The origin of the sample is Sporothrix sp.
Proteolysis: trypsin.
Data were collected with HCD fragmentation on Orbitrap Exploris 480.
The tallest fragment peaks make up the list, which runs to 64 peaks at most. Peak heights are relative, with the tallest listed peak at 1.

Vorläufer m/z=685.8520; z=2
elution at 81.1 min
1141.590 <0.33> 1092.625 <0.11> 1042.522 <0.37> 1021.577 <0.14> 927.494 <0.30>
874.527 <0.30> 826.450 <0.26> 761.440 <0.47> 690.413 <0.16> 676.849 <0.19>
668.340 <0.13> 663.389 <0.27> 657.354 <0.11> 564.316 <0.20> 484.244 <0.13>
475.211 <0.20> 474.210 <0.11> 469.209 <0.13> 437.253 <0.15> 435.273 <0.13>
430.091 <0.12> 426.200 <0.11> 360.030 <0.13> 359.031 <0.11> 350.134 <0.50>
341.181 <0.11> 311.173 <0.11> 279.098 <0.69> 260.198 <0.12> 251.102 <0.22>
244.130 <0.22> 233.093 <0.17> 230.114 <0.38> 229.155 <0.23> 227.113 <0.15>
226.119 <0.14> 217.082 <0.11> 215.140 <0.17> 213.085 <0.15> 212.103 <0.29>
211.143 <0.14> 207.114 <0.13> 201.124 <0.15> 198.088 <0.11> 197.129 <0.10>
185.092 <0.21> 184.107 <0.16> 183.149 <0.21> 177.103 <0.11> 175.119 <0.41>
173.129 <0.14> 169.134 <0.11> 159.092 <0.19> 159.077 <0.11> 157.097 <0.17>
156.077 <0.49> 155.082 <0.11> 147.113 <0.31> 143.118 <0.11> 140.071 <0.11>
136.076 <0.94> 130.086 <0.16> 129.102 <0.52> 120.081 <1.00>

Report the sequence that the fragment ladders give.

The precursor ion (m/z 685.8520, charge 2+) has a neutral mass of 1369.689 Da.

y series, read from the C-terminus, beginning at water plus a proton (19.018):
y1 175.119: +156.101 = R
y3 435.273: +260.154 = a mass that would fit F + L/I
y4 564.316: +129.043 = E
y5 663.389: +99.073 = V
y6 826.450: +163.061 = Y
y7 927.494: +101.044 = T
y8 1042.522: +115.028 = D
y9 1141.590: +99.068 = V
From: last y ion; to: whole peptide (MH+); difference: 229.11 = a mass that would fit Q + T

Combined: (229.11 Da)VDTYVE(260.154 Da)R. These steps give only the mass of each gap.

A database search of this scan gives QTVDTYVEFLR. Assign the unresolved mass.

QT weighs 229.106, for the gap of 229.11.
FL weighs 260.152, for the gap of 260.154.
Its calculated mass is 1369.688 Da, and the precursor gives 1369.689.

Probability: 0.99
Matched peaks: 175.119 y1, 435.273 y3, 564.316 y4, 663.389 y5, 826.450 y6, 927.494 y7, 1042.522 y8, 1141.590 y9, 230.114 b2, 212.103 b2-H2O, 213.085 b2-NH3, 311.173 b3-H2O, 426.200 b4-H2O, 676.849 prec-H2O^2, 120.081 F immonium, 136.076 Y immonium
Further peaks fit a co-eluting peptide: YDAFIASETLIK/2 at m/z 685.87, with 147.113 y1, 260.198 y2, 279.098 b2, 350.134 b3, 761.440 y7, 874.527 y8, 1092.625 y10